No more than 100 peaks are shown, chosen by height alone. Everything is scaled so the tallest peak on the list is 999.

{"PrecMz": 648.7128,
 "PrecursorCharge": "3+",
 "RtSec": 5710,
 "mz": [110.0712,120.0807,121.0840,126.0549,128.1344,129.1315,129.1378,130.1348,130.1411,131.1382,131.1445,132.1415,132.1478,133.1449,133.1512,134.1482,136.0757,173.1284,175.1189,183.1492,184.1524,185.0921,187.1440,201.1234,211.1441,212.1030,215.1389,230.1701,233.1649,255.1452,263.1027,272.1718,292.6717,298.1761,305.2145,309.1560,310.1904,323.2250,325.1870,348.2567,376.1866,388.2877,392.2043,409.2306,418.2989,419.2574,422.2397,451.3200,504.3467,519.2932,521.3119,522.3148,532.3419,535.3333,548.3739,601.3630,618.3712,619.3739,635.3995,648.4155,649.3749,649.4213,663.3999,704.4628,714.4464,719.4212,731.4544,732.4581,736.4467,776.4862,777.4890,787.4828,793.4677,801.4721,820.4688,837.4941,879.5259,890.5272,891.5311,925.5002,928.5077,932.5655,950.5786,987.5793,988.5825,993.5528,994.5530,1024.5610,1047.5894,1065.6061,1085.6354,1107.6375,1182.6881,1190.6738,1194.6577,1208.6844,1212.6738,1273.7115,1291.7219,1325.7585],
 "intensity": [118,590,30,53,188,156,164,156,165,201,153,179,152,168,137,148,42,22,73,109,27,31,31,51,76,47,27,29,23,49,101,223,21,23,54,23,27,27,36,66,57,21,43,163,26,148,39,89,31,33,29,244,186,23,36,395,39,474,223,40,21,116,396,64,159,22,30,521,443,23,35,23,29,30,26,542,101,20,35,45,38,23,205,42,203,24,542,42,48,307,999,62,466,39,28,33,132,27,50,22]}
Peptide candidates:
* [+304.2071]-NLSLFDLTTLIHPR (near certain)
Mods: a TMTpro tag on the N-terminus
Chemical formula: C83[13C]7H147N21[15N]2O24
Calculated mass: 1943.1165 Da
Mass error: +0.0 ppm
Cleavages seen: 13 of 13
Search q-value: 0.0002
Source protein: Short transient receptor potential channel 4 (Trpc4, O35119)
Organism: Rattus norvegicus
Neutral mass: 1943.117 Da
Stretches of unproven order: none
Annotation: 120.08 immonium F, 837.49 y7, 994.55 b6, 732.46 b4, 619.37 b3, 736.45 y6, 601.36 b3-H2O, 1065.61 y9, 522.31 y4, 272.17 y2, 635.40 y5, 950.58 y8, 131.14 reporter ion, 128.13 reporter ion, 532.34 b2, 132.14 reporter ion, 133.14 reporter ion, 130.14 reporter ion, 129.14 reporter ion, 409.23 y3, 714.45 b4-H2O, 130.13 reporter ion, 129.13 reporter ion, 131.14 reporter ion, 132.15 reporter ion, 134.15 reporter ion, 419.26 b1, 133.15 reporter ion, 1212.67 y10, 110.07 immonium H, 263.10 int(FD), 879.53 b5, 175.12 y1, 704.46 a4, 1107.64 b7, 376.19 int(LFD), 305.21 intact tag, 201.12 int(LS), 1291.72 b9-H2O, 255.15 y2-NH3, 1047.59 y9-H2O, 392.20 y3-NH3, 1190.67 b8-H2O, 618.37 y5-NH3, 1208.68 b8, 187.14 int(LT-CO), 504.35 a2, 121.08 immonium F iso1, 1194.66 y10-H2O, 215.14 int(LT), 820.47 y7-NH3, 932.57 y8-H2O, 719.42 y6-NH3, 1325.76 y11, 173.13 int(LS-CO)

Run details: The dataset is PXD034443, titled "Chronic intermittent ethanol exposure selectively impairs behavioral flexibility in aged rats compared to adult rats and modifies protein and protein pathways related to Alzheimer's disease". Sample: Rattus norvegicus. Digestion: trypsin. The data come from Q Exactive HF.